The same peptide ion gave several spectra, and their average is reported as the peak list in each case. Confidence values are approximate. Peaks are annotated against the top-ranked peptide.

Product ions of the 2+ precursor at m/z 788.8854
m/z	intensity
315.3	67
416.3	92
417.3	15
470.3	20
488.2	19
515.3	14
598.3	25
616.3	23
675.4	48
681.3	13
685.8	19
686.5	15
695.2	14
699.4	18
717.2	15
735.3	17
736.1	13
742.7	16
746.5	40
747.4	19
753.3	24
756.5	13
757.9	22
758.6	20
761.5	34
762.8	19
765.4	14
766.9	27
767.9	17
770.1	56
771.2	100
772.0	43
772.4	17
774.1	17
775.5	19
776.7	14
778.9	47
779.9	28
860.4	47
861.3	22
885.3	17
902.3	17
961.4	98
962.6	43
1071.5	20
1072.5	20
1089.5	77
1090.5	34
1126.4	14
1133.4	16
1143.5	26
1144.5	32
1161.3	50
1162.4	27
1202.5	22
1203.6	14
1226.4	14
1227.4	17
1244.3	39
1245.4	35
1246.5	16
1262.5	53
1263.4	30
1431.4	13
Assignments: 961.4: y9+, 416.3: y4+, 1089.5: y10+, 315.3: y3+, 1262.5: b12+, 1161.3: b11+, 675.4: y6+, 860.4: y8+, 962.6: y9+ iso1, 746.5: y7+, 1090.5: y10+ iso1, 1263.4: b12+ iso1, 1162.4: b11+ iso1, 1143.5: b11-H2O+, 598.3: b6-H2O+, 616.3: b6+, 861.3: y8+ iso1, 1202.5: y11+, 1071.5: y10-H2O+, 470.3: b5-H2O+, 488.2: b5+, 747.4: y7+ iso1, 699.4: b7-H2O+, 902.3: b9+, 885.3: b9-NH3+, 417.3: y4+ iso1, 717.2: b7+, 515.3: y5+, 1203.6: y11+ iso1
Possible sequences: {"TSADLQTNAC[+57.0215]VTPAK": "99%"}
Modified residues: carbamidomethylation on C10
Chemical formula: C64H109N19O25S
Calculated mass: 1575.7563 Da
Intensity explained: 54%
Backbone bonds with an ion: 9 of 14
Organism: Rattus norvegicus

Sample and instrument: Sample from Rattus norvegicus. Fragmentation = CID. Low-resolution MS/MS; allow 0.5 m/z on fragment masses.